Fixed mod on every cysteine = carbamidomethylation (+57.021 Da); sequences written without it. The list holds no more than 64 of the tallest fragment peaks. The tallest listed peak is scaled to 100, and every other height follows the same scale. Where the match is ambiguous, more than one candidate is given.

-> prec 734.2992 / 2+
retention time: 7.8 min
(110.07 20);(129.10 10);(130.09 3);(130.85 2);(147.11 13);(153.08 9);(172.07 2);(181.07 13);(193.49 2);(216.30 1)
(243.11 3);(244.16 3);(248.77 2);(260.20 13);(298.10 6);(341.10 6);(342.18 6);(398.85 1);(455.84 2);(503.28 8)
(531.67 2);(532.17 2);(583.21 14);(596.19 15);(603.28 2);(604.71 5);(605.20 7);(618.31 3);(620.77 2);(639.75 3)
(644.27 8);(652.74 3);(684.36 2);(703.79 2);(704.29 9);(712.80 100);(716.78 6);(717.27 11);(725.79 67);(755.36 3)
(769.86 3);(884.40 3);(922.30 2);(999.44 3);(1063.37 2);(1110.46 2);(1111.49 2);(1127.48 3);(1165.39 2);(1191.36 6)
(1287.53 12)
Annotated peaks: 110.07 (imm H), 129.10 (y1-H2O+), 130.09 (y1-NH3+), 147.11 (y1+), 153.08 (a1+), 181.07 (b1+), 260.20 (y2+), 341.10 (b2+), 503.28 (y4+), 531.67 (b8-NH3++), 532.17 (b8-NH3++ isotope), 596.19 (b9-NH3++), 604.71 (b9++), 618.31 (y5+), 644.27 (y10++), 652.74 (b10-NH3++), 725.79 (prec-NH3++), 755.36 (y6+), 884.40 (y7+), 999.44 (y8+), 1110.46 (y9-NH3+), 1127.48 (y9+), 1191.36 (b9-NH3+), 1287.53 (y10+)
Ranked matches:
#1 [Carbamyl]-HCQDEHDNEIK, near certain
Mods: carbamylation on the N-terminus
Error: -0.4 ppm
Backbone bonds with an ion: 9 of 10
Organism: Homo sapiens
Observed mass: 1466.584 Da

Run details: Derived from Homo sapiens. Conditions of this sample: strain: U2OS; treatment: untreated; time: 0 h; extract: His10-SUMO-2 conjugate purification (denaturing). The enzyme used for digestion was trypsin. Peptides were fragmented with HCD.